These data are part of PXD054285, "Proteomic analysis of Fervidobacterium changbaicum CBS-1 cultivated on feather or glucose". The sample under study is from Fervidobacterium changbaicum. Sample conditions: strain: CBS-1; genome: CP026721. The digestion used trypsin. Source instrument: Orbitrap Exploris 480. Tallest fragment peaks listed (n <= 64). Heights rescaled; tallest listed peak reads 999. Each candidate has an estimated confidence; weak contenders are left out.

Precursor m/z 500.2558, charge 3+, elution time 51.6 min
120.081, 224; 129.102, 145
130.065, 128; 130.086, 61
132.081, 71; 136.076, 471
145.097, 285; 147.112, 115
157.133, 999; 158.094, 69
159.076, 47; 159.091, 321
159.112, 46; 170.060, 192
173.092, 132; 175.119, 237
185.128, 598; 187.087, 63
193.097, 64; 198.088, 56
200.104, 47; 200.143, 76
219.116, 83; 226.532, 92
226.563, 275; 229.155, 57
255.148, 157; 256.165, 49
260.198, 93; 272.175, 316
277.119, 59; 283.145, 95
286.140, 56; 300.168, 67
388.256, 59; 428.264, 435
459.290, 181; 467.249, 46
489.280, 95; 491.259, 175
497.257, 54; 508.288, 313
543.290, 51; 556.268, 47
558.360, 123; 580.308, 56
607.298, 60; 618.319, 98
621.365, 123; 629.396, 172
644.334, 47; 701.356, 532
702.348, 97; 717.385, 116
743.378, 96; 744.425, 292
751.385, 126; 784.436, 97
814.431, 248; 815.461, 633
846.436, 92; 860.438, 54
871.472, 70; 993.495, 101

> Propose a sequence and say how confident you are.
  TAIGYFEVEGEKR - 0.99

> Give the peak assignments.
175.12 = y1; 489.28 = y4; 618.32 = y5; 717.39 = y6; 846.44 = y7; 993.50 = y8; 497.26 = y8²⁺; 607.30 = y10²⁺; 173.09 = b2; 158.09 = y1-NH3; 145.10 = a2; 120.08 = Imm-F; 136.08 = Imm-Y
Apparently also in the isolation window: ALADAVAQIK (2+), giving 147.11 = y1; 185.13 = b2; 256.17 = b3; 260.20 = y2; 388.26 = y3; 459.29 = y4; 558.36 = y5; 629.40 = y6; 744.43 = y7; 815.46 = y8